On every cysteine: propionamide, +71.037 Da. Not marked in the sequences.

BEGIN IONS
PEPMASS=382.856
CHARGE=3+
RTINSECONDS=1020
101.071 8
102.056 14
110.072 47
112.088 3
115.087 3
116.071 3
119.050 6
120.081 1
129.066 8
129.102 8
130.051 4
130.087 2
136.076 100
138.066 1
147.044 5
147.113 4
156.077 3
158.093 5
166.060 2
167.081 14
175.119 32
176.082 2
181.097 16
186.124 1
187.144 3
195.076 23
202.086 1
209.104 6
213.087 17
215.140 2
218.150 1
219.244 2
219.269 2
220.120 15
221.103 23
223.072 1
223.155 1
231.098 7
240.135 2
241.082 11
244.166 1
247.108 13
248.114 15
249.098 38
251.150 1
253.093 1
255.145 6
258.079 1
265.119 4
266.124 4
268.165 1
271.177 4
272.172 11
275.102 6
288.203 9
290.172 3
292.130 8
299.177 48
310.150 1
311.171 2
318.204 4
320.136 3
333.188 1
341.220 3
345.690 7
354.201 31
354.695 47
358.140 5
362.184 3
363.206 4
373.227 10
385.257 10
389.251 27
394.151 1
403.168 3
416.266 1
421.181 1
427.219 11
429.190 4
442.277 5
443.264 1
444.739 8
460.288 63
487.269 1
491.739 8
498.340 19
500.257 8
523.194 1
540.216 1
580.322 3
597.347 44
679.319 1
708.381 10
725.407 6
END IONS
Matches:
1) EEYQHATLR (prob. 99%)
Mods: none; Formula: C49H75N15O17; Calculated monoisotopic mass: 1145.5465 Da; Precursor neutral mass: 1145.546 Da; Residues the ladder does not order: none
Peak assignments: 101.071: immonium Q | 102.056: a1 | 110.072: immonium H | 112.088: immonium R-NH3 | 136.076: immonium Y | 158.093: y1-NH3 | 175.119: y1 | 186.124: y3-H2O++ | 187.144: internal-TL-CO | 209.104: internal-HA | 215.140: internal-TL | 231.098: a2 | 241.082: b2-H2O | 266.124: internal-QH | 271.177: y2-NH3 | 288.203: y2 | 290.172: y5-H2O++ | 292.130: internal-YQ | 299.177: y5++ | 310.150: internal-HAT | 354.201: y6-H2O++ | 354.695: y6-NH3++ | 363.206: y6++ | 389.251: y3 | 421.181: b7-H2O++ | 429.190: internal-YQH | 442.277: y4-H2O | 443.264: y4-NH3 | 444.739: y7++ | 460.288: y4 | 500.257: y8-H2O++ | 580.322: y5-NH3 | 597.347: y5 | 708.381: y6-NH3 | 725.407: y6

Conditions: Proteins were cut into peptides with trypsin. MS used: Q Exactive.